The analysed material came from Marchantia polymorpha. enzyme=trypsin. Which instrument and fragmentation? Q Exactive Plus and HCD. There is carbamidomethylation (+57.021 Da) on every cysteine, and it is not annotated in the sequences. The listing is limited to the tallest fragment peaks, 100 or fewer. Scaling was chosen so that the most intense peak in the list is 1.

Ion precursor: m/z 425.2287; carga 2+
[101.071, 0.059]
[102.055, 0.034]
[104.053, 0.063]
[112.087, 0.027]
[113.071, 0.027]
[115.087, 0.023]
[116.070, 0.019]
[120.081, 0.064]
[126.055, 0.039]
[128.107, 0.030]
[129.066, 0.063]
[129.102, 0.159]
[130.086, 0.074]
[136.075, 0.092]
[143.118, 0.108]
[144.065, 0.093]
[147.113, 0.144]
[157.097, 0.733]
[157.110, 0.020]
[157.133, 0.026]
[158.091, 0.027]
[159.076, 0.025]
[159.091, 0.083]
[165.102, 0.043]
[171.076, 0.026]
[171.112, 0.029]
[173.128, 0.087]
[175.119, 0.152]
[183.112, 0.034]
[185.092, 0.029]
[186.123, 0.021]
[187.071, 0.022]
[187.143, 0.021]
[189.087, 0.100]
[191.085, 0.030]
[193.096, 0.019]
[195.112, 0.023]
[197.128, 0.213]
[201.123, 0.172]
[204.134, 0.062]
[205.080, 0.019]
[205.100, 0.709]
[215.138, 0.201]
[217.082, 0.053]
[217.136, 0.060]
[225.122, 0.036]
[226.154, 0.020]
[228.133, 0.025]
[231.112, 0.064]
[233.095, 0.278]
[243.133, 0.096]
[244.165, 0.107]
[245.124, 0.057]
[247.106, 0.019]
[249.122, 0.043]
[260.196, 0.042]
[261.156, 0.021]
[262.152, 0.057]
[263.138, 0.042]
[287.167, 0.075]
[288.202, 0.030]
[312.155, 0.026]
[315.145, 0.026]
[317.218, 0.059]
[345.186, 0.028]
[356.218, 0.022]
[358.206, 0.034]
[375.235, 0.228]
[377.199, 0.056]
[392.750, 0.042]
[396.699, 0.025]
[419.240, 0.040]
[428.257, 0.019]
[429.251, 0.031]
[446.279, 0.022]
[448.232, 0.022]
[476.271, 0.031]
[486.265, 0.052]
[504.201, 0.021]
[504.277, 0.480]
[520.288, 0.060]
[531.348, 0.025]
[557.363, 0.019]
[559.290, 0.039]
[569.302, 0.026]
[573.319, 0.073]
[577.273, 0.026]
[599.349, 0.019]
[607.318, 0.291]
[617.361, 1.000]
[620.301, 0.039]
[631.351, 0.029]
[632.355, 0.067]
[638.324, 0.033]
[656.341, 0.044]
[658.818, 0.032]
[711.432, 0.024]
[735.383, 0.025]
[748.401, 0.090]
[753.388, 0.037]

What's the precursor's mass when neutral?
With 1.00728 as the proton mass, (m/z − 1.00728) × 2 = 848.443 Da.

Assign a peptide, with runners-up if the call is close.
TMIELSR
Confidence: very likely
Lower-ranked matches: TMLELSR [long shot]

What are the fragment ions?
y(1) 175.119; y(2) 262.152; y(3) 375.235; y(4) 504.277; y(5) 617.361; y(6) 748.401; b(2) 233.095; y(1)-H2O 157.110; y(1)-NH3 158.091; y(2)-NH3 245.124; y(3)-NH3 358.206; y(4)-H2O 486.265; y(5)-H2O 599.349; a(2) 205.100; internal IEL 356.218; imm. E 102.055; imm. M 104.053; imm. R-NH3 112.087

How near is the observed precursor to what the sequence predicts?
Calculation gives m/z 425.2286, hence an error of +0.3 ppm.

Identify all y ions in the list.
y1, y2, y3, y4, y5 and y6.

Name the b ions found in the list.
b2.

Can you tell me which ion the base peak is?
Peak m/z 617.361 -> y(5): the last 5 residues (IELSR), charge 1+.